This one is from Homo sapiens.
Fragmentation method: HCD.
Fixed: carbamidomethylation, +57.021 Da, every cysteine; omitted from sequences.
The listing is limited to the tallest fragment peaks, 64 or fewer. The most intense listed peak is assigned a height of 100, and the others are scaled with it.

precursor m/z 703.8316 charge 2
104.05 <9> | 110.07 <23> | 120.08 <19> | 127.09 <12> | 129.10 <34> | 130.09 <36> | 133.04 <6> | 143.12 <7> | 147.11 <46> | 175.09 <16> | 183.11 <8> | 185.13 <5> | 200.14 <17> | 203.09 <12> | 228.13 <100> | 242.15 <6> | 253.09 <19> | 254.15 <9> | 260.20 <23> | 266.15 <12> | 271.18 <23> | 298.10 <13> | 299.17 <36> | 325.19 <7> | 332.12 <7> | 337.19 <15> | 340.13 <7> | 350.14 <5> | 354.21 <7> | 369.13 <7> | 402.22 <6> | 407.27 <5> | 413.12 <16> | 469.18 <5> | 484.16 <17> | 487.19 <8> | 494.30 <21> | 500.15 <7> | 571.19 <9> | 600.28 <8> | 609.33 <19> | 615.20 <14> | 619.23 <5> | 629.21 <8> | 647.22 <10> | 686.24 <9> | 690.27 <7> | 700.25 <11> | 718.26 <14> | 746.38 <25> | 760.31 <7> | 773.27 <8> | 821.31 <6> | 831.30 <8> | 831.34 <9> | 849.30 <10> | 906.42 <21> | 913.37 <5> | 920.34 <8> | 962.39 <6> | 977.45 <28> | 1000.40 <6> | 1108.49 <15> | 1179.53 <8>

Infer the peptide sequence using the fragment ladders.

The precursor at m/z 703.8316 with charge 2+ has a neutral mass of 1405.649 Da.

The y series is read from the C-terminus and starts from water plus a proton (19.018):
y1 147.11: +128.09 = K
y2 260.20: +113.09 = L/I
y3 407.27: +147.07 = F
y4 494.30: +87.03 = S
y5 609.33: +115.03 = D
y6 746.38: +137.05 = H
y7 906.42: +160.04 = C(+57.02)
y8 977.45: +71.03 = A
y9 1108.49: +131.04 = M
y10 1179.53: +71.04 = A
Interval from the last y ion to the full peptide (MH+): 227.13 = possibly A + R, or L/I + N, or Q + V (order not shown)

For the b series, read from the N-terminus and start from a proton (1.007):
b? 228.13: +227.12 = possibly A + R, or L/I + N, or Q + V (order not shown)
b? 299.17: +71.04 = A
b? 913.37: +614.20 = a gap that this step does not resolve
b? 1000.40: +87.03 = S
The last b ion falls 388.25 short of MH+ minus water, which corresponds to a gap that this step does not resolve

So far the sequence reads [227.12 Da]AMACHDSFLK, with masses in place of the unread parts. L is written for L/I.

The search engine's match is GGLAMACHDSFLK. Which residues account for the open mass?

227.12: GGL, 227.127 by calculation
Total: 1405.648 Da calculated, 1405.649 Da from the precursor.

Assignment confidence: 0.99
Matched peaks: {"y1": 147.11, "y2": 260.20, "y3": 407.27, "y4": 494.30, "y5": 609.33, "y6": 746.38, "y7": 906.42, "y8": 977.45, "y9": 1108.49, "y10": 1179.53, "b3": 228.13, "b4": 299.17, "b9": 913.37, "b10": 1000.40, "y1-H2O": 129.10, "y1-NH3": 130.09, "a3": 200.14, "a4": 271.18, "int. AM-CO": 175.09, "int. LA": 185.13, "int. AM": 203.09, "int. GLA": 242.15, "int. HD": 253.09, "int. CH": 298.10, "int. DSF-H2O": 332.12, "int. HDS": 340.13, "int. DSF": 350.14, "int. ACH": 369.13, "int. CHD": 413.12, "int. ACHD": 484.16, "int. HDSF": 487.19, "int. CHDS": 500.15, "imm M": 104.05, "imm H": 110.07, "imm F": 120.08, "imm C(cam)": 133.04}